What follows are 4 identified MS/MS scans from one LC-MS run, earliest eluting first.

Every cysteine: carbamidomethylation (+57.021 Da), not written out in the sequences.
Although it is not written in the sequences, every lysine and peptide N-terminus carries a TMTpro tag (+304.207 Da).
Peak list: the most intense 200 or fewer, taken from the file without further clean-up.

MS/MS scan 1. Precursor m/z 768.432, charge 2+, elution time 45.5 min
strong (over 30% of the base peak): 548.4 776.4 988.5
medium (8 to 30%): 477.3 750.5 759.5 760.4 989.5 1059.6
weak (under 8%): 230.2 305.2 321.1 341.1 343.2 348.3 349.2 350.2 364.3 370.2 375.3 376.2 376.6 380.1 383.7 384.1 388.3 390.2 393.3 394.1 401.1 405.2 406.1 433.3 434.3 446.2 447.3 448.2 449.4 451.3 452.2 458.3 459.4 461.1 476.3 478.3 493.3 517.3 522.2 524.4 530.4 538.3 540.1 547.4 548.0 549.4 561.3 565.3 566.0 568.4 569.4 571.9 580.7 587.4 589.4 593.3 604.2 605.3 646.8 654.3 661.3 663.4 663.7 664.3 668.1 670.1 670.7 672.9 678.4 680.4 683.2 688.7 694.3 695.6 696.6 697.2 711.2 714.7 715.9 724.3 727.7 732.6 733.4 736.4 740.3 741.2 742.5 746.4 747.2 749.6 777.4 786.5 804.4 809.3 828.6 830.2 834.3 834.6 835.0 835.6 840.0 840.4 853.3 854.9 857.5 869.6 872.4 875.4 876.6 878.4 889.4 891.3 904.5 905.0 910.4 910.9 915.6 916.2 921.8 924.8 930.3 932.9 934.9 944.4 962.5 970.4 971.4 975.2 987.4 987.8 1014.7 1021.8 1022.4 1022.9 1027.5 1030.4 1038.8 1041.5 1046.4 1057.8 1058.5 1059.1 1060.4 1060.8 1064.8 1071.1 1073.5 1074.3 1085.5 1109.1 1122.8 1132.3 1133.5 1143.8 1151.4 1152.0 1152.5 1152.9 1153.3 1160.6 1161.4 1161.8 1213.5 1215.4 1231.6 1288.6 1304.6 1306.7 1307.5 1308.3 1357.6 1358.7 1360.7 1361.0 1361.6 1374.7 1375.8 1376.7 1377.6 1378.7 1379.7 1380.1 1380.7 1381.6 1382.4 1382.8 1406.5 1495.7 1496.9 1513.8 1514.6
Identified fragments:
  548.4 y2 +PK
  760.4 y4 +PD
  1059.6 y7 +PSD
  1160.6 y8 +T
  376.2 b1 +A
  477.3 b2 +T
  661.3 b4 +PS
  776.4 b5 +D
  988.5 b7 +PD
  742.5 y4-H2O
  970.4 b7-H2O
  759.5 precursor-H2O^2+
  478.3 b2 isotope
  549.4 y2 isotope
  777.4 b5 isotope
  971.4 b7-H2O isotope
  989.5 b7 isotope
  1060.4 y7 isotope
Putative IDs:
#1 ATPSDPDPK	high, 99%
Modified residues: only the fixed ones
Calculated monoisotopic mass: 1534.8488 Da
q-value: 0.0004
From protein: Tricorn protease homolog (KY5_2665c, A0A291Q885)
Neutral mass: 1534.849 Da

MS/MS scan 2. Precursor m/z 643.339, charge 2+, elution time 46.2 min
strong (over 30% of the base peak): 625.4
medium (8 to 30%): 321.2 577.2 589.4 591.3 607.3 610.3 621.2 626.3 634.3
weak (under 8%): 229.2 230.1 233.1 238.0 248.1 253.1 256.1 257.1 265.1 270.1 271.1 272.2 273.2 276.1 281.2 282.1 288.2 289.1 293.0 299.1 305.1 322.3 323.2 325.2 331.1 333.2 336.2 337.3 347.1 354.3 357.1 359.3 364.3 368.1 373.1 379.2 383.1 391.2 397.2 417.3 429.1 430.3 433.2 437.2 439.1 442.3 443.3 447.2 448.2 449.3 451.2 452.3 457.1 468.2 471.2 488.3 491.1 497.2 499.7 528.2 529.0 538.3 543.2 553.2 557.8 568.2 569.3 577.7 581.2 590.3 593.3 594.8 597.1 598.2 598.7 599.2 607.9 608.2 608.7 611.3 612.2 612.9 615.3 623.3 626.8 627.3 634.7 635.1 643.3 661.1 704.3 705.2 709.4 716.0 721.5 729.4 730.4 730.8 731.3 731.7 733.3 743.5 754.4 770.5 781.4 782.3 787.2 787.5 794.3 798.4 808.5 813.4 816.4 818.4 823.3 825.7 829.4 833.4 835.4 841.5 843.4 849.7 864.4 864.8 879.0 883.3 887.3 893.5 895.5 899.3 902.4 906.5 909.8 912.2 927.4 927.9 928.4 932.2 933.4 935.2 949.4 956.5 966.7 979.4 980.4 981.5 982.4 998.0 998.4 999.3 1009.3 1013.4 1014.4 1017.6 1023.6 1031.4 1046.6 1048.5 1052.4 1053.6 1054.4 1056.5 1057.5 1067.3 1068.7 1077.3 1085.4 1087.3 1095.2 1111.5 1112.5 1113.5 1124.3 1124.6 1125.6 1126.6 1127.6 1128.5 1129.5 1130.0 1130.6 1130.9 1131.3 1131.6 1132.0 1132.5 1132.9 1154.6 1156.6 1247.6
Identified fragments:
  359.3 y3 +ALR
  488.3 y4 +E
  818.4 y7 +SNE
  468.2 b1 +Y
  798.4 b4 +SNE
  927.4 b5 +E
  998.4 b6 +A
  1111.5 b7 +L
  599.2 y5-H2O
  781.4 b4-NH3
  634.3 precursor-H2O^2+
  782.3 b4-NH3 isotope
  999.3 b6 isotope
  1112.5 b7 isotope
Putative IDs:
#1 YSNEEALR	fairly high, 90%
Modified residues: only the fixed ones
Calculated monoisotopic mass: 1284.6635 Da
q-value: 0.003
Neutral mass: 1284.663 Da

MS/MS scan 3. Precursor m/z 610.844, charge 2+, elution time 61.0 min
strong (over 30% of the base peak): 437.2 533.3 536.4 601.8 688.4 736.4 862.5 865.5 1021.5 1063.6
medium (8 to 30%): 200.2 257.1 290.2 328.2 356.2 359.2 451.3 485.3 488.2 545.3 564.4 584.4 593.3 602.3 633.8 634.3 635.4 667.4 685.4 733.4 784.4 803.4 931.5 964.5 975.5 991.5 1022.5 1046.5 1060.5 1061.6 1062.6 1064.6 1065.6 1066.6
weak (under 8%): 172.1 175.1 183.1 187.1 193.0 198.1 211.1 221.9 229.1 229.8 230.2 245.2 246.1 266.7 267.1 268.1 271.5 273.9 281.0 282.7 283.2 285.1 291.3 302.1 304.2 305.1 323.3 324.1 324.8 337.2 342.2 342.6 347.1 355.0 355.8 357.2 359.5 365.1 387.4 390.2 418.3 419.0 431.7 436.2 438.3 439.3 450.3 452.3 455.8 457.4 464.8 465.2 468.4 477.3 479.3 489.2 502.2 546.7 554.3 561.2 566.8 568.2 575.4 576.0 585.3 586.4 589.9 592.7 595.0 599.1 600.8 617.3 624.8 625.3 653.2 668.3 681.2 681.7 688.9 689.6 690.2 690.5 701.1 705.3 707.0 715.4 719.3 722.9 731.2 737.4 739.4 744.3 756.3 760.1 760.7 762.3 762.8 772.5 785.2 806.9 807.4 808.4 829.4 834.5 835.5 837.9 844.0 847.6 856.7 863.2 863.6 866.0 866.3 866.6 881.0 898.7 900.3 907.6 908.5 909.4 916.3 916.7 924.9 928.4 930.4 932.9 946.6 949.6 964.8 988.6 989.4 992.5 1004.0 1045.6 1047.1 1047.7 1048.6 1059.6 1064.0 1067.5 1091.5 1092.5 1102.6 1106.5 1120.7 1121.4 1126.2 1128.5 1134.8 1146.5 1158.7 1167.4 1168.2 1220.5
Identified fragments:
  359.2 y3 +LAR
  488.2 y4 +E
  617.3 y5 +E
  688.4 y6 +A
  803.4 y7 +D
  418.3 b1 +L
  533.3 b2 +D
  733.4 b4 +AE
  862.5 b5 +E
  975.5 b6 +L
  1046.5 b7 +A
  342.2 y3-NH3
  586.4 b3-H2O
  601.8 precursor-H2O^2+
  489.2 y4 isotope
Putative IDs:
#1 LDAEELAR	high, 99%
Modified residues: only the fixed ones
Calculated monoisotopic mass: 1219.6733 Da
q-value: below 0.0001
From protein: Isochorismatase (KY5_4524c, A0A291QD41)
Neutral mass: 1219.673 Da

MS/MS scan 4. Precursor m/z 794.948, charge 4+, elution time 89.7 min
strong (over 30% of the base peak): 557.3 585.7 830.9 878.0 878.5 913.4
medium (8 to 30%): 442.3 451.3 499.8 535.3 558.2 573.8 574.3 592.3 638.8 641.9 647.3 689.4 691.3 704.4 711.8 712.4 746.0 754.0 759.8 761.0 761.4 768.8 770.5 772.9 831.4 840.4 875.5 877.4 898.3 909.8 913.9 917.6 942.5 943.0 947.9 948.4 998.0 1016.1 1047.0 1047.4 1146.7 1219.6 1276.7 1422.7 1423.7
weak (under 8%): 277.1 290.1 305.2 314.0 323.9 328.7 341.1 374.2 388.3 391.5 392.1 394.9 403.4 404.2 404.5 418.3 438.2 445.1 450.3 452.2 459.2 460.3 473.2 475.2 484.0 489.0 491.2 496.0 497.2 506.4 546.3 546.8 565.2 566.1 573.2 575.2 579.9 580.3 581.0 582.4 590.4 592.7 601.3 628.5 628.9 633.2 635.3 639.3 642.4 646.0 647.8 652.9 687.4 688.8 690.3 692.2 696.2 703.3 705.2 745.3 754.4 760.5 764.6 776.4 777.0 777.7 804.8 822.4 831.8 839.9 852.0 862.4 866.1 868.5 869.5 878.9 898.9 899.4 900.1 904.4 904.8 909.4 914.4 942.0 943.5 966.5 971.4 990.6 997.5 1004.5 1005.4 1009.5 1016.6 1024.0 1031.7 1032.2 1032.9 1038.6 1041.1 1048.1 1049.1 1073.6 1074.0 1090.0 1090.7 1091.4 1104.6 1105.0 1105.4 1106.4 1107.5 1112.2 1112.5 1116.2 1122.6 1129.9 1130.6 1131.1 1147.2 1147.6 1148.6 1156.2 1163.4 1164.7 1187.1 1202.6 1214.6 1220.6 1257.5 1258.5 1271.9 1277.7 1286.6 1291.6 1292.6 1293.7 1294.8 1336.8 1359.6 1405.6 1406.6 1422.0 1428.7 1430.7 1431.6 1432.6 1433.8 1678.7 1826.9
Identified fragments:
  451.3 y1 +K
  442.3 y2^2+ +K
  499.8 y3^2+ +D
  535.3 y4^2+ +A
  641.9 y6^2+ +VN
  772.9 y8^2+ +YV
  878.0 y10^2+ +PI
  585.7 y10^3+
  943.0 y11^2+ +E
  1016.1 y12^2+ +F
  418.3 b1 +L
  574.3 b3 +GV
  689.4 b4 +D
  917.6 b6 +VE
  1031.7 b7 +N
  1146.7 b8 +D
  1293.7 b9 +F
  647.3 b9^2+
  1422.7 b10 +E
  711.8 b10^2+
  898.3 b13^2+ +PIY
  947.9 b14^2+ +V
  998.0 b15^2+ +V
  770.5 b5-H2O
  1276.7 b9-NH3
  452.2 y1 isotope
  575.2 b3 isotope
  690.3 b4 isotope
  1277.7 b9-NH3 isotope
  1294.8 b9 isotope
  1423.7 b10 isotope
Putative IDs:
#1 LGVDVENDFEPIYVVNADKK	high, 99%
Modified residues: only the fixed ones
Calculated monoisotopic mass: 3175.7587 Da
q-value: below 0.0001
From protein: DNA topoisomerase 1 (topA, A0A291QD26)
Neutral mass: 3175.763 Da

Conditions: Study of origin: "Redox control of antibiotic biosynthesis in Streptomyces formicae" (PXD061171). The sample material stems from Streptomyces formicae. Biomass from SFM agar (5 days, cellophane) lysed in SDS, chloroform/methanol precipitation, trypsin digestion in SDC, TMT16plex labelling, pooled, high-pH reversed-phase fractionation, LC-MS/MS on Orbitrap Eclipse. The sample: material: whole-cell biomass; medium: SFM agar; time: 5 days growth. Digestion protease: trypsin. Setup: Orbitrap Eclipse, CID. Expect fragment mass errors of up to 0.5 m/z.